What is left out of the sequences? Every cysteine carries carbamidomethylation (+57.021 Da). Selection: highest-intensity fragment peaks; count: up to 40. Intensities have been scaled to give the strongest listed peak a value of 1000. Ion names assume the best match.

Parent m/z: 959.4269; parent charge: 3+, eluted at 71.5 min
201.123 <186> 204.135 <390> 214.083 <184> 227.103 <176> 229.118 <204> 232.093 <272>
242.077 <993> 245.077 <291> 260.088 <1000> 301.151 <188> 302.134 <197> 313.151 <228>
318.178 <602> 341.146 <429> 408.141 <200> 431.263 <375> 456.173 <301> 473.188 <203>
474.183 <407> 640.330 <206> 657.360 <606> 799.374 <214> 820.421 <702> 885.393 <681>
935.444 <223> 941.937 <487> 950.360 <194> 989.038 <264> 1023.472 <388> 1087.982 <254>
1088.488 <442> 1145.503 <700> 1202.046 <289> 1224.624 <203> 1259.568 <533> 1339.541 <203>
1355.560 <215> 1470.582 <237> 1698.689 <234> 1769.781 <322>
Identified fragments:
201.123 → DL-CO internal
204.135 → y2
227.103 → PE internal
229.118 → DL internal
232.093 → a3
242.077 → b3-H2O
245.077 → DE internal
260.088 → b3
301.151 → y3-NH3
302.134 → SVD internal
318.178 → y3
341.146 → b4-H2O
408.141 → DEY internal
431.263 → y4
456.173 → b5-H2O
473.188 → DLDE internal
474.183 → b5
640.330 → y6-NH3
657.360 → y6
799.374 → y13^2+
820.421 → y7
885.393 → y15^2+
935.444 → y8
941.937 → y16^2+
1023.472 → y17^2+
1087.982 → y18^2+
1088.488 → y18^2+ M+1
1145.503 → y19^2+
1202.046 → y20^2+
1259.568 → y21^2+
1769.781 → y15
Leading candidate: DGSVDLDEYIGDMYRPDDYPELNGK (confidence 0.99)
Chemical formula: C124H182N30O47S
Calculated mass: 2875.2494 Da
Explained intensity: 86%

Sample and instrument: The runs appear to be proteomic (1 µg total) injections of what may be sand samples, possibly extracted with acetic acid. They fall into two groups (e1 and e2) with three runs each. The protease here was trypsin. These are HCD spectra.